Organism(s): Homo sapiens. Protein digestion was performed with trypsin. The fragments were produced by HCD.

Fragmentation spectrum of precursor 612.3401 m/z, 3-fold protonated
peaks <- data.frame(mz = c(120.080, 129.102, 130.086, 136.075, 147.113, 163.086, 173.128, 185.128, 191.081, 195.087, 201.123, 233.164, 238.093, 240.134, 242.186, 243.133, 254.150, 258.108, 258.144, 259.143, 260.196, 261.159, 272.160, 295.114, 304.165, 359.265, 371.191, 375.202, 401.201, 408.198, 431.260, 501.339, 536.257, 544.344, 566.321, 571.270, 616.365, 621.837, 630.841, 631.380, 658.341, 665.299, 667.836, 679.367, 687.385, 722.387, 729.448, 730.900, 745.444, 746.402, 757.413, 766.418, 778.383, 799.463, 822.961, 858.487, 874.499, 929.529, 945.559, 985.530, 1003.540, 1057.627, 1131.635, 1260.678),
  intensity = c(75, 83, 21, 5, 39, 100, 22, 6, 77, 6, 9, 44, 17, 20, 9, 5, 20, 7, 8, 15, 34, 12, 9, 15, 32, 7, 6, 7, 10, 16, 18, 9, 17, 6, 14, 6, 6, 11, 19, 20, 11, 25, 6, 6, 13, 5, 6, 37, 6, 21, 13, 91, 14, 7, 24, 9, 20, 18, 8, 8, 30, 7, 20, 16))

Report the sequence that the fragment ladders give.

The neutral mass of the precursor (m/z 612.3401, 3+) is 1833.998 Da.

y ions in order from the C-terminus, measured from water plus a proton (19.018):
y1 147.113: +128.095 = K
y2 260.196: +113.083 = L/I
y4 431.260: +171.064 = tentatively G + N, order unknown
y5 544.344: +113.084 = L/I
y6 631.380: +87.036 = S
y7 746.402: +115.022 = D
y8 874.499: +128.097 = K
y9 1003.540: +129.041 = E
y10 1131.635: +128.095 = K
y11 1260.678: +129.043 = E
Taking the last y ion from MH+ leaves 574.33 = a stretch that the mass alone does not identify

b series read N-terminus first; origin at a proton (1.007):
b1 191.081: +190.074 = F with the terminal +43.01
b2 304.165: +113.084 = L/I
b3 375.202: +71.037 = A

Joining the ladders at b 375.202 and y 1260.678: 200.13 = tentatively L/I + S, or T + V, order unknown

These singly charged ions give only part of the sequence: (carb)-FLA(200.13 Da)EKEKDSL(171.064 Da)LK. I and L are not distinguished.

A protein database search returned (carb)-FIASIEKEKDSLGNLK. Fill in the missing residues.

The gap of 200.13 is SI, calculated 200.116.
The gap of 171.064 is GN, calculated 171.064.
Calculated mass 1833.984 Da; observed 1833.998 Da.

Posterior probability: 90%
Matched peaks:
| m/z | ion |
|---|---|
| 120.080 | imm(F) |
| 129.102 | y(1)-H2O |
| 130.086 | y(1)-NH3 |
| 147.113 | y(1) |
| 163.086 | a(1) |
| 173.128 | internal SI-CO |
| 185.128 | internal IA |
| 191.081 | b(1) |
| 201.123 | internal SI |
| 240.134 | internal EK-H2O |
| 242.186 | y(2)-H2O |
| 243.133 | internal IE |
| 254.150 | internal IAS-H2O |
| 258.144 | internal EK |
| 260.196 | y(2) |
| 272.160 | internal IAS |
| 304.165 | b(2) |
| 375.202 | b(3) |
| 401.201 | internal ASIE |
| 431.260 | y(4) |
| 544.344 | y(5) |
| 566.321 | y(10) 2+ |
| 621.837 | y(11)-H2O 2+ |
| 630.841 | y(11) 2+ |
| 631.380 | y(6) |
| 687.385 | y(12) 2+ |
| 730.900 | y(13) 2+ |
| 746.402 | y(7) |
| 757.413 | y(14)-H2O 2+ |
| 766.418 | y(14) 2+ |
| 822.961 | y(15) 2+ |
| 874.499 | y(8) |
| 985.530 | y(9)-H2O |
| 1003.540 | y(9) |
| 1131.635 | y(10) |
| 1260.678 | y(11) |